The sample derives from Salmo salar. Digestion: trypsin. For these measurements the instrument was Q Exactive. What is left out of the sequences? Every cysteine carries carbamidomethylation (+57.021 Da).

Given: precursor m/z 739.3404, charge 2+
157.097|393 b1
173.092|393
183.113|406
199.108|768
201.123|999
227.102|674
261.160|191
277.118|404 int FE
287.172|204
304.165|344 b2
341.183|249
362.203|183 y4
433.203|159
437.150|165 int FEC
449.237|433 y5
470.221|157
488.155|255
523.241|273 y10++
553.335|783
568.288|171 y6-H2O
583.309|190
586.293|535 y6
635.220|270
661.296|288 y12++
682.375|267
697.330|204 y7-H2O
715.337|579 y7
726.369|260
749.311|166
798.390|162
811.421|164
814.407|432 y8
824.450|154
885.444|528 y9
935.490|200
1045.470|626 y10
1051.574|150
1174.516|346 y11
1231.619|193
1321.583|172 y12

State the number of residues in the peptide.
Peptide length = 13 residues.

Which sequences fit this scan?
1. (carb)-IFECAVEHSAGSK - fairly confident, 85%

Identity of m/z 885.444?
For m/z 885.444, the assignment is y9: the last 9 residues (AVEHSAGSK), charge 1+.

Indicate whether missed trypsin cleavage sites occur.
The peptide contains none.

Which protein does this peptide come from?
LOW QUALITY PROTEIN: uncharacterized protein (LOC106601675, A0ABM3EK03), residues 214 to 226; number of other genes with the same peptide: 2.